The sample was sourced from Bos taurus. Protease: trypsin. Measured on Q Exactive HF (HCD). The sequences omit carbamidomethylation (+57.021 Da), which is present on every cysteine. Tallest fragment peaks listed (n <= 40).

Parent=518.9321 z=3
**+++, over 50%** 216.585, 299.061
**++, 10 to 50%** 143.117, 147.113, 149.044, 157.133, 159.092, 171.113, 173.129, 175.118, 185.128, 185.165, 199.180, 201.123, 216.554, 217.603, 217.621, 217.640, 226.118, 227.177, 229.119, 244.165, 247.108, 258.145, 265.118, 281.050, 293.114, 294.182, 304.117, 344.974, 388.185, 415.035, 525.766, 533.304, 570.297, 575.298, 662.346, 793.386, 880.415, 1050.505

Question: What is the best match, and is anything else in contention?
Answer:
1. EYIVGLSMETERK, probability 0.99

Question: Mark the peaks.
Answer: [(147.11, "y1"), (258.15, "internal GLS"), (265.12, "a2"), (293.11, "b2"), (388.19, "b3-H2O"), (525.77, "y9 2+"), (533.30, "y4"), (575.30, "y10 2+"), (662.35, "y5"), (793.39, "y6"), (880.42, "y7")]